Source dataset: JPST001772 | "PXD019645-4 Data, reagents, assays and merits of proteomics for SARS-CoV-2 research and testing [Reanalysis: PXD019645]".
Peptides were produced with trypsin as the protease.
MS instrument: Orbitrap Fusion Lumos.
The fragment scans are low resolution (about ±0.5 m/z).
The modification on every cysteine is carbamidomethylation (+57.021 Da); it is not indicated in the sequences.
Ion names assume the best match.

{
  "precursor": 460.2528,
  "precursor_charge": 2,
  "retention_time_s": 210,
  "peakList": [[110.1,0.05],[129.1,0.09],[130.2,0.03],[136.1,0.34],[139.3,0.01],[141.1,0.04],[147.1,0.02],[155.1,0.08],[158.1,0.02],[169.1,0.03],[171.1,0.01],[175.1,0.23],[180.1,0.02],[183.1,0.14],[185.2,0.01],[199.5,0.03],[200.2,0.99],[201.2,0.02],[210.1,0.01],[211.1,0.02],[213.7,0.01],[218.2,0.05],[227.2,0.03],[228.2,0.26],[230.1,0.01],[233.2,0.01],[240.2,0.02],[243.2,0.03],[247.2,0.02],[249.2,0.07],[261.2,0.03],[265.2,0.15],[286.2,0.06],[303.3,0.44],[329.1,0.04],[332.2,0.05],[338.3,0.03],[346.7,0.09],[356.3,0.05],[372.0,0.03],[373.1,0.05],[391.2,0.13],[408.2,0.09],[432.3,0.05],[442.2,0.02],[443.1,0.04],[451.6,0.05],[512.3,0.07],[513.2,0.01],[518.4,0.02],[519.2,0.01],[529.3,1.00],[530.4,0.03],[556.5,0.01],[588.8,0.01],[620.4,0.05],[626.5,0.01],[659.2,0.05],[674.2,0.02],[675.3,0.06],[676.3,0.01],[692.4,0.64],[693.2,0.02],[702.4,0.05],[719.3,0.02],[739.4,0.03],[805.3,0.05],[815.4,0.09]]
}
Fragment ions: 136.1 -> imm. Y, 175.1 -> y1, 200.2 -> a2, 211.1 -> b2-NH3, 228.2 -> b2, 265.2 -> y4++, 286.2 -> y2-NH3, 303.3 -> y2, 346.7 -> y5++, 391.2 -> b3, 432.3 -> y3, 512.3 -> y4-NH3, 513.2 -> y4-NH3 M+1, 529.3 -> y4, 530.4 -> y4 M+1, 675.3 -> y5-NH3, 676.3 -> y5-NH3 M+1, 692.4 -> y5
Sequence: NLYPEKR
Chance of being right: 0.99
Precursor error: -1.4 ppm; Share of listed intensity explained: 72%; Backbone bonds with an ion: 5 of 6; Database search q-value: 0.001; Observed mass: 918.491 Da; Order not fixed by the main ion series: N1-L2